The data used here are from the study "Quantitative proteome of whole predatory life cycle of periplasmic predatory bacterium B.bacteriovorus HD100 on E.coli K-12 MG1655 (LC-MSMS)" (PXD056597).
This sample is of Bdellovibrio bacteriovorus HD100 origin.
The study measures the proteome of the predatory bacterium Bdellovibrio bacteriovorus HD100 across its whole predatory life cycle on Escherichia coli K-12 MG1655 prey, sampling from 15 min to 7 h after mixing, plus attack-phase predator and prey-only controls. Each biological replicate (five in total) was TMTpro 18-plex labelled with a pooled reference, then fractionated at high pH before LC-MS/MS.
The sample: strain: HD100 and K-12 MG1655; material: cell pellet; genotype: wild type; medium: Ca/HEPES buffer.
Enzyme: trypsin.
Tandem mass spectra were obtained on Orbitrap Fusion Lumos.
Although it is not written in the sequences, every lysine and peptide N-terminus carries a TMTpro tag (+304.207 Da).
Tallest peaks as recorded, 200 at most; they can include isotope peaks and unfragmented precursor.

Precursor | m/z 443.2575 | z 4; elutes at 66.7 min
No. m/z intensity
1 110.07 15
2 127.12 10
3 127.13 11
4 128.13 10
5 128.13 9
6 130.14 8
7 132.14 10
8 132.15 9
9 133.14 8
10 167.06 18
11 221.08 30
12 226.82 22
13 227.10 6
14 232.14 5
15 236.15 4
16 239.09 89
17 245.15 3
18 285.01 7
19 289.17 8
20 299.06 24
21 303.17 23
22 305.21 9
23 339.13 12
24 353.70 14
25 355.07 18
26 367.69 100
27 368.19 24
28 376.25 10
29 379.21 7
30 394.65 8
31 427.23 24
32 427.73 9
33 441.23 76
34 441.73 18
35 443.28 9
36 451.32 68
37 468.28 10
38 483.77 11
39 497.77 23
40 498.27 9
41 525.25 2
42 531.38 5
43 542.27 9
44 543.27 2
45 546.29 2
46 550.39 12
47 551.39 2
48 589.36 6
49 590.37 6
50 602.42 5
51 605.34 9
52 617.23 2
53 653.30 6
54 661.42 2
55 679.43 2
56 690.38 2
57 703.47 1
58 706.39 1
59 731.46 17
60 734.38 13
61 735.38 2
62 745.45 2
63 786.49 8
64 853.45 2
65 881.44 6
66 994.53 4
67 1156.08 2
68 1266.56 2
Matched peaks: 451.32 y1 +K, 550.39 y2 +V, 679.43 y3 +E, 468.28 b1 +Y, 605.34 b2 +H, 303.17 b2^2+, 734.38 b3 +E, 367.69 b3^2+, 881.44 b4 +F, 441.23 b4^2+, 994.53 b5 +L, 497.77 b5^2+, 546.29 b6^2+ +P, 661.42 y3-H2O, 853.45 a4, 227.10 internal PE, 110.07 imm(H), 305.21 cleaved tag, 127.12 reporter ion, 127.13 reporter ion, 128.13 reporter ion, 128.13 reporter ion, 130.14 reporter ion, 132.14 reporter ion, 132.15 reporter ion, 133.14 reporter ion, 368.19 b3^2+ M+1, 441.73 b4^2+ M+1, 498.27 b5^2+ M+1, 551.39 y2 M+1
Sequence: YHEFLPEVK
Estimated probability: 99%
Mods: only the fixed ones
Mass error: -0.0 ppm
Share of listed intensity explained: 55%
From protein: Putative polyketide cyclase (Bd1923, Q6MLT2)
Protein's organism: Bdellovibrio bacteriovorus
Order taken from the database: none